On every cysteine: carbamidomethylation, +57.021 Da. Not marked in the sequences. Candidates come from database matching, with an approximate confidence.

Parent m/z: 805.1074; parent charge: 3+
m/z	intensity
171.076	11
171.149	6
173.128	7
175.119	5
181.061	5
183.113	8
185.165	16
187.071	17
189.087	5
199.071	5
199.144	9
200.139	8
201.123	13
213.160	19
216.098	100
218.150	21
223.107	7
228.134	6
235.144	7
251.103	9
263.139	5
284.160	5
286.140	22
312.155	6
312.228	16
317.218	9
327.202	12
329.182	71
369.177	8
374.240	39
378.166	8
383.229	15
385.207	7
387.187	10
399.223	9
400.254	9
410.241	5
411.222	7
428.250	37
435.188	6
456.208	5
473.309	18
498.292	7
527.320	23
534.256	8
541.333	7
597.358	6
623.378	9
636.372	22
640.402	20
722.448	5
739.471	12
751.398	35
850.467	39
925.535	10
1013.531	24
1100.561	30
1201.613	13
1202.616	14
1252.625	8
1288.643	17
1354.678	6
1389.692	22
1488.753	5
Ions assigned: 218.150 y2, 317.218 y3, 374.240 y4, 473.309 y5, 636.372 y6, 751.398 y7, 850.467 y8, 1013.531 y9, 1100.561 y10, 1201.613 y11, 1288.643 y12, 1389.692 y13, 1488.753 y14, 216.098 b2, 329.182 b3, 428.250 b4, 527.320 b5, 640.402 b6, 739.471 b7, 925.535 b9, 200.139 y2-H2O, 201.123 y2-NH3, 199.071 b2-NH3, 312.155 b3-NH3, 410.241 b4-H2O, 411.222 b4-NH3, 623.378 b6-NH3, 722.448 b7-NH3, 400.254 a4, 171.076 internal TS-H2O, 171.149 internal VV-CO, 185.165 internal LV-CO, 187.071 internal GE, 189.087 internal TS, 199.144 internal VV, 213.160 internal LV, 223.107 internal SY-CO, 228.134 internal NL, 235.144 internal YV-CO, 251.103 internal SY, 263.139 internal YV, 286.140 internal VGE, 312.228 internal LVV, 327.202 internal NLV, 378.166 internal YVD, 385.207 internal VGEV, 387.187 internal GEVT, 399.223 internal LVGE, 435.188 internal DYVG, 1202.616 y11 isotope
Likeliest peptide: TNLVVLVGEVTSTSYVDYVGVAK, probability 90%
PTMs: none | Calculated monoisotopic mass: 2412.2788 Da | Precursor mass error: +8.9 ppm | Matched intensity: 89% | Bonds covered: 19 of 22 | Organism: Coprothermobacter proteolyticus | Observed mass: 2412.300 Da | Order taken from the database: T1-N2, G8-E9, A22-K23

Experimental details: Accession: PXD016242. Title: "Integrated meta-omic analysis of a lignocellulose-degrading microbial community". Sample details: organism: SEM1b microbial consortium (Ruminiclostridium thermocellum, Coprothermobacter proteolyticus, Methanothermobacter thermautotrophicus and others); material: cells from culture; medium: spruce cellulose medium; time: 23 h. Digested with trypsin. The instrument in this experiment was Q Exactive; ions were fragmented by HCD.